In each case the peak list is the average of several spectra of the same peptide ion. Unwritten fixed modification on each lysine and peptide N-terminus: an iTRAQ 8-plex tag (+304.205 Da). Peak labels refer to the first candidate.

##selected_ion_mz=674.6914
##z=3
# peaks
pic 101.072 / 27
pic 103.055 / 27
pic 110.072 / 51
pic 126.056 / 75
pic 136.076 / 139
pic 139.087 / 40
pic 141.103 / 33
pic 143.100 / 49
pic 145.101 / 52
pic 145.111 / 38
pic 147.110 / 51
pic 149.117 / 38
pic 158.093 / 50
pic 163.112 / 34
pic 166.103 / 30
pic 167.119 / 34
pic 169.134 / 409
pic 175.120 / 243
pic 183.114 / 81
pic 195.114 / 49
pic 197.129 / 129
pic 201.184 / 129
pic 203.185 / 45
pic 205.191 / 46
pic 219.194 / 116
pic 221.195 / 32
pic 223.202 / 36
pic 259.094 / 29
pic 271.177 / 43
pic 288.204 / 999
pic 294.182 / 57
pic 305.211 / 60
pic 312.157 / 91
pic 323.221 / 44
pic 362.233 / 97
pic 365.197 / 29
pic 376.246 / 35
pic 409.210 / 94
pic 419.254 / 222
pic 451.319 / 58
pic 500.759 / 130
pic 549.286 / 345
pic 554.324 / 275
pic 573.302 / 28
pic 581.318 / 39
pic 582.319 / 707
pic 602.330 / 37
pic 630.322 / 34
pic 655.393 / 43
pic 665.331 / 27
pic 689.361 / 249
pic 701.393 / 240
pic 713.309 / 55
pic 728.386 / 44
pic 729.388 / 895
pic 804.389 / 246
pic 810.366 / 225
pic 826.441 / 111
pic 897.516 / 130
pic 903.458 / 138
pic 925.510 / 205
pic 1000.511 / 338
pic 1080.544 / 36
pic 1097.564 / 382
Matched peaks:
175.120 y1
288.204 y2
602.330 y5
689.361 y6
804.389 y7
903.458 y8
1000.511 y9
500.759 y9^2+
1097.564 y10
549.286 y10^2+
362.233 b1
419.254 b2
582.319 b3
729.388 b4
826.441 b5
925.510 b6
158.093 y1-NH3
271.177 y2-NH3
1080.544 y10-NH3
554.324 a3
701.393 a4
897.516 a6
167.119 int PP-CO
169.134 int PV-CO
195.114 int PP
197.129 int PV
294.182 int PVP
312.157 int PVD
409.210 int PPVD
101.072 imm(Q)
136.076 imm(Y)
305.211 intact tag
What it could be:
1. GGYFPVPPVDSAQDIR	secure
Mods: only the fixed ones; Calculated mass: 2021.0525 Da; Matched intensity: 81%; Source protein: Glutamine synthetase (glnA, P0A9C5); Residues: 178-193; Organism: Escherichia coli

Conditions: The material is from Escherichia coli. Acquired with HCD fragmentation.